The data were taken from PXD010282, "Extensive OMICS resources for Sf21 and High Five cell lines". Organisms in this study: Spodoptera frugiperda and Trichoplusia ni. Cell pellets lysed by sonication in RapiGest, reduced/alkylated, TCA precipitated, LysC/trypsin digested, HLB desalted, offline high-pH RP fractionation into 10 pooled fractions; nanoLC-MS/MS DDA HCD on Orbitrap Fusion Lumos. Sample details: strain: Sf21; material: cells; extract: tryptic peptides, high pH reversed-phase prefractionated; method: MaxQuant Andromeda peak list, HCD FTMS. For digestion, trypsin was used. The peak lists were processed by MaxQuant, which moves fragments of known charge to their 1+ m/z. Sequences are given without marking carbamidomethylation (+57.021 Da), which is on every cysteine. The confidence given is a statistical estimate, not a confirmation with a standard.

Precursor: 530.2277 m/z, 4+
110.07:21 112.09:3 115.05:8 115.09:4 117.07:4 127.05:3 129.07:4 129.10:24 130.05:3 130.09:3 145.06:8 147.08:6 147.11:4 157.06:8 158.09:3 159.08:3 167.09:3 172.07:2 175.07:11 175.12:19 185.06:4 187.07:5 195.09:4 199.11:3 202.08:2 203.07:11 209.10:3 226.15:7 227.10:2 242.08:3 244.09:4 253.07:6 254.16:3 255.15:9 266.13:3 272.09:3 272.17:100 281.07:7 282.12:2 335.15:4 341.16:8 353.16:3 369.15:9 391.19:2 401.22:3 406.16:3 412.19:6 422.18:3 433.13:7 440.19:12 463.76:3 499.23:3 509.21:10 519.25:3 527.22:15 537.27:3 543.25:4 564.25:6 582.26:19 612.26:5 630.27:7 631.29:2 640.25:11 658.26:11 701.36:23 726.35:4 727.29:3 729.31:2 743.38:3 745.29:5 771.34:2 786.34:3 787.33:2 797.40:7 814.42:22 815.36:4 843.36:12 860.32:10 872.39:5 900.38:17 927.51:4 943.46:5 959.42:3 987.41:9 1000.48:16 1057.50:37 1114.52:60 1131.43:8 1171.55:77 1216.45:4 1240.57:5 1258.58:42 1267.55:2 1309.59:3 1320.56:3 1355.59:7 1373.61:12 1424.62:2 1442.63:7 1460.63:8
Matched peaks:
- 175.12: y1
- 272.17: y2
- 401.22: y3
- 743.38: y6
- 814.42: y7
- 943.46: y8
- 1000.48: y9
- 1057.50: y10
- 1114.52: y11
- 1171.55: y12
- 1258.58: y13
- 1373.61: y14
- 1460.63: y15
- 175.07: b2
- 369.15: b4
- 440.19: b5
- 527.22: b6
- 658.26: b7
- 745.29: b8
- 860.32: b9
- 158.09: y1-NH3
- 254.16: y2-H2O
- 255.15: y2-NH3
- 726.35: y6-NH3
- 797.40: y7-NH3
- 1240.57: y13-H2O
- 1355.59: y14-H2O
- 1442.63: y15-H2O
- 787.33: y16-H2O++
- 157.06: b2-H2O
- 422.18: b5-H2O
- 509.21: b6-H2O
- 640.25: b7-H2O
- 727.29: b8-H2O
- 147.08: a2
- 341.16: a4
- 412.19: a5
- 499.23: a6
- 630.27: a7
- 115.05: int. GG
- 117.07: int. SG-CO
- 127.05: int. SG-H2O
- 129.07: int. AG
- 145.06: int. SG
- 159.08: int. AS
- 167.09: int. GH-CO
- 172.07: int. GGG
- 185.06: int. SD-H2O
- 187.07: int. GE
- 195.09: int. GH
- 199.11: int. EP-CO
- 202.08: int. SGG
- 203.07: int. SD
- 209.10: int. HA
- 227.10: int. EP
- 244.09: int. GGE
- 266.13: int. GHA
- 282.12: int. SGH
- 353.16: int. SGHA
- 110.07: Imm-H
- 112.09: Imm-R-NH3
Likeliest peptide: SSGHASMSDSGGGGEAGREEPR [99%]
Formula: C80H128N30O36S
Theoretical neutral mass: 2116.8828 Da
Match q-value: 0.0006
Observed mass: 2116.882 Da
Residues whose order the peaks leave open: G3-H4, G17-E19